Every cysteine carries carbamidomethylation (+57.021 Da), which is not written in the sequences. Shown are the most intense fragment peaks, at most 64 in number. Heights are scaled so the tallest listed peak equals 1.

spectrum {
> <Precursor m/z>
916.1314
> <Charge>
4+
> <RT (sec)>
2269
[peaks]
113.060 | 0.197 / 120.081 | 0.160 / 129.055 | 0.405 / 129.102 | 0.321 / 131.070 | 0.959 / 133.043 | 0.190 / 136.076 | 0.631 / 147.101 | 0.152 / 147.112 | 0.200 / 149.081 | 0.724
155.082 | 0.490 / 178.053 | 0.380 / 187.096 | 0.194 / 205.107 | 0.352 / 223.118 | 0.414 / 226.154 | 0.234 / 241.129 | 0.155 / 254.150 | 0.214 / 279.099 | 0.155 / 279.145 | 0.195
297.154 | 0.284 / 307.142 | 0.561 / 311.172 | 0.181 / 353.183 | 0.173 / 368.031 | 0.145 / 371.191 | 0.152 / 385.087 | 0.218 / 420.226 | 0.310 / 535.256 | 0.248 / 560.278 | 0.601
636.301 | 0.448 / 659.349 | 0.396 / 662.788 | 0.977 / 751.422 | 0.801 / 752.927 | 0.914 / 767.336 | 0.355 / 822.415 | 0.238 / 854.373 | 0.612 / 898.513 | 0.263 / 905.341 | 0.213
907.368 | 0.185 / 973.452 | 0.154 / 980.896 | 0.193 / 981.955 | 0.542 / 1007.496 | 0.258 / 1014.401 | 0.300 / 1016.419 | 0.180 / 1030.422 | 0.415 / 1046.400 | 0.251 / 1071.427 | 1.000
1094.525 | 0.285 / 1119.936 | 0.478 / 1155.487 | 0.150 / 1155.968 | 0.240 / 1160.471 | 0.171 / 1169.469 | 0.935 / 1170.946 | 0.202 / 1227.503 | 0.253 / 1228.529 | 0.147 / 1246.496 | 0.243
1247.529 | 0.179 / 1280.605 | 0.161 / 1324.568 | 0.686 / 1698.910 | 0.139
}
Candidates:
- YDGPGQSHCECKEHYQN(deam)FVPGVGCSMTDICK, 50%
- YDGPGQSHCECKEHYQ(deam)NFVPGVGCSMTDICK, 15%
- YDGPGQ(deam)SHCECKEHYQNFVPGVGCSMTDICK, 15%
Organism: Homo sapiens
Labelled peaks for the first candidate:
m/z 1071.427: y(9)
m/z 662.788: y(12)++
m/z 1169.469: b(19)++
m/z 1324.568: y(12)
m/z 136.076: Imm-Y
m/z 854.373: y(7)
m/z 307.142: y(2)
m/z 1119.936: b(18)++
m/z 636.301: y(5)
m/z 767.336: y(6)
m/z 129.102: y(1)-H2O
m/z 420.226: y(3)
m/z 1014.401: y(8)
m/z 1227.503: y(11)
m/z 1046.400: b(17)++
m/z 535.256: y(4)
m/z 1246.496: b(21)++
m/z 254.150: internal VPG
m/z 147.112: y(1)
m/z 133.043: Imm-C(cam)
m/z 311.172: internal PGVG
m/z 1160.471: b(19)-H2O++
m/z 120.081: Imm-F
m/z 279.099: b(2)

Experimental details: The sample was prepared from Homo sapiens. Experimental condition: material: cultured cells incubated with human plasma; treatment: human plasma and biotin (TurboID proximity labeling); extract: streptavidin pull-down of biotinylated proteins. Protease for the digest: trypsin. Fragmentation by HCD; spectra measured on Q Exactive.